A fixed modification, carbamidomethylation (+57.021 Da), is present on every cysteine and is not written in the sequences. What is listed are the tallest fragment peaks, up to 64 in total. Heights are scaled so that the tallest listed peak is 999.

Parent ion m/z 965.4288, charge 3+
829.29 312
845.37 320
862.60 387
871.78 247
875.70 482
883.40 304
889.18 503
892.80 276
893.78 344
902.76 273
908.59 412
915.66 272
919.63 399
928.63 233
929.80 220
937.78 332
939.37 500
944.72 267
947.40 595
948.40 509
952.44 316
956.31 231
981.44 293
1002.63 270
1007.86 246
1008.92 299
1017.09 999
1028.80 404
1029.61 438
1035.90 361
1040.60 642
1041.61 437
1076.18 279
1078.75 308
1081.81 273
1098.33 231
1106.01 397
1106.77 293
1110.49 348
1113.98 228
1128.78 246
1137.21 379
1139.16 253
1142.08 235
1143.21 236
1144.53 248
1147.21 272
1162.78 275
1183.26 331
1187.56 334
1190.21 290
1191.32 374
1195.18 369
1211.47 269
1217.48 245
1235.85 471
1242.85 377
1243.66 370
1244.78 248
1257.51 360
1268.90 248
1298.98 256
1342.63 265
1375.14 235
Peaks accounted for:
ion	m/z
y8	981.44
y17 2+	1017.09
y18 2+	1081.81
y9	1110.49
b21 2+	1195.18
y21 2+	1217.48
y10	1257.51
Rank 1: SMLESANEPVTDLSYFECLDSVMEK (confidence 90%)
Mods: only the fixed ones; Formula: C123H192N28O46S3; Theoretical neutral mass: 2893.2708 Da; Backbone bonds with an ion: 7 of 24

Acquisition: Organism(s): Magallana gigas. Experimental condition: material: gill mitochondria; extract: phosphoprotein-enriched mitochondrial proteins. The protein sample was treated with trypsin for digestion. Fragment tolerance: 0.5 m/z.